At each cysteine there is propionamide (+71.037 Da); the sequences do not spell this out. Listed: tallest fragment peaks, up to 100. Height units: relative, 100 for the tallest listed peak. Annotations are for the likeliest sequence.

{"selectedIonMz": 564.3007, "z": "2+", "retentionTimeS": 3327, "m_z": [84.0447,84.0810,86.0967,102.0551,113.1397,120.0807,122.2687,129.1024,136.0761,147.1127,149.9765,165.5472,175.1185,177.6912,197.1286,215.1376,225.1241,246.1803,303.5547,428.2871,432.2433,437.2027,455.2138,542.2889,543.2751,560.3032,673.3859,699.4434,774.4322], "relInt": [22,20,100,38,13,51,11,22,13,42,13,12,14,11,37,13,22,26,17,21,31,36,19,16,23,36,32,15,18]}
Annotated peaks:
- 147.1127: y1
- 246.1803: y2
- 432.2433: y4
- 560.3032: y5
- 673.3859: y6
- 774.4322: y7
- 225.1241: b2
- 455.2138: b4
- 129.1024: y1-H2O
- 542.2889: y5-H2O
- 543.2751: y5-NH3
- 437.2027: b4-H2O
- 84.0447: a1
- 197.1286: a2
- 215.1376: int TL
- 84.0810: imm. K-NH3
- 86.0967: imm. L/I
- 102.0551: imm. E
What it could be:
#1 (pyro)-QIETLQGEVK 99%
Formula: C49H82N12O18
Monoisotopic mass: 1126.5870 Da
Precursor mass error: -0.1 ppm
Explained intensity: 74%
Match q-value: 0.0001
Protein match: Early endosome antigen 1 (EEA1, A0AAA9T7M1)
Position in protein: 1029-1038

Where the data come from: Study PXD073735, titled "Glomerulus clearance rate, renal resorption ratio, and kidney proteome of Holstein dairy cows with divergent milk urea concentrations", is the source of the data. In terms of species, the sample is from Bos taurus. Recorded for this sample: strain: German Holstein; material: kidney cortex and medulla; medium: total mixed ration, 15% crude protein. Enzymatic digestion was performed using trypsin. Spectra from Q Exactive HF.